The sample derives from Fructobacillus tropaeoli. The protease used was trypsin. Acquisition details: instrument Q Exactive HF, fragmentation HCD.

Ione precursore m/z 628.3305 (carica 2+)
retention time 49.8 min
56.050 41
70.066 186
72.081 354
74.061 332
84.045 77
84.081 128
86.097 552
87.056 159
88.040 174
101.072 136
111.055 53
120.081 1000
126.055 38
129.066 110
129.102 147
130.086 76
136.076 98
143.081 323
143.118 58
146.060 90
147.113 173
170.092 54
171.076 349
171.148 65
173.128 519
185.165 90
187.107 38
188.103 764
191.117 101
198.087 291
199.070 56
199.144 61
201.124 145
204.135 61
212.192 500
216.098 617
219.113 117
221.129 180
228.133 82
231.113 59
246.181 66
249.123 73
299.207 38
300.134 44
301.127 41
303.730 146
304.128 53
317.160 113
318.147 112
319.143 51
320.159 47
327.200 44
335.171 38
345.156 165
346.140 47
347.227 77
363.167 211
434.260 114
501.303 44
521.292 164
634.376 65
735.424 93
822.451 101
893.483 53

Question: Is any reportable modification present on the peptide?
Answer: No, none to report.

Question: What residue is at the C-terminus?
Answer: The residue is lysine (K).

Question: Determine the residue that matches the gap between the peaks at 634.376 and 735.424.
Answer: Difference 101.048, in line with threonine (T) (residue mass 101.048).

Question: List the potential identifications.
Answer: {"NTFASTLSSTVK": "99%"}

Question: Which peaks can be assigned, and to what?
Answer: 147.113 [y1 +K], 246.181 [y2 +V], 347.227 [y3 +T], 434.260 [y4 +S], 521.292 [y5 +S], 634.376 [y6 +L], 735.424 [y7 +T], 822.451 [y8 +S], 216.098 [b2 +NT], 363.167 [b3 +F], 129.102 [y1-H2O], 130.086 [y1-NH3], 198.087 [b2-H2O], 199.070 [b2-NH3], 345.156 [b3-H2O], 346.140 [b3-NH3], 87.056 [a1], 188.103 [a2], 335.171 [a3], 173.128 [internal-LS-CO], 191.117 [internal-FA-CO], 201.124 [internal-LS], 219.113 [internal-FA], 221.129 [internal-TF-CO], 231.113 [internal-TF-H2O], 249.123 [internal-TF], 320.159 [internal-TFA], 72.081 [immonium V], 74.061 [immonium T], 84.081 [immonium K-NH3], 86.097 [immonium L/I], 120.081 [immonium F]